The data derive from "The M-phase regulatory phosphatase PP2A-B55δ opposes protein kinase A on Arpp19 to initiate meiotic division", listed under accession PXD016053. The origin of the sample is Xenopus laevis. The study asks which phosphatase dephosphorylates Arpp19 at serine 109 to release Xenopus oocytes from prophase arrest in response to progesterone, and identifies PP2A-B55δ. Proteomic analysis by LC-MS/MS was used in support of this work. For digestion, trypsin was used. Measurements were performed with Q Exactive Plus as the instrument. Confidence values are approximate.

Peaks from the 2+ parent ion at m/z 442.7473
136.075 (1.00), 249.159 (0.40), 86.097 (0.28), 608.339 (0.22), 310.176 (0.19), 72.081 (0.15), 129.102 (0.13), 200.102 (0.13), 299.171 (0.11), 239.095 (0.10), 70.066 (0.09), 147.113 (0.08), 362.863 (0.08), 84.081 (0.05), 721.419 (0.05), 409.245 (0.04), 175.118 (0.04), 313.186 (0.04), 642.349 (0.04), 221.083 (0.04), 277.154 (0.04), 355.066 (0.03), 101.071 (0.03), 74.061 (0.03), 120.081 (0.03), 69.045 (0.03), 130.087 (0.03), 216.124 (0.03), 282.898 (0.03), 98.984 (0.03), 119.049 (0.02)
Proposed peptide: YLAQVYK (95%)
Elemental formula: C43H65N9O11
Mass error: -0.3 ppm
Share of listed intensity explained: 83%
Backbone bonds with an ion: 5 of 6
Source protein: KIF-binding protein (kifbp.S, A0A1L8FES6)
Residues: 202-208
Peptide ends: one end was not made by the enzyme
Peak annotations: {"y1": 147.113, "y2": 310.176, "y3": 409.245, "y5": 608.339, "y6": 721.419, "b2": 277.154, "y1-18": 129.102, "y1-17": 130.087, "a2": 249.159, "int AQ": 200.102, "int AQV": 299.171, "int LAQ": 313.186, "immonium V": 72.081, "immonium K-17": 84.081, "immonium L/I": 86.097, "immonium Q": 101.071, "immonium Y": 136.075}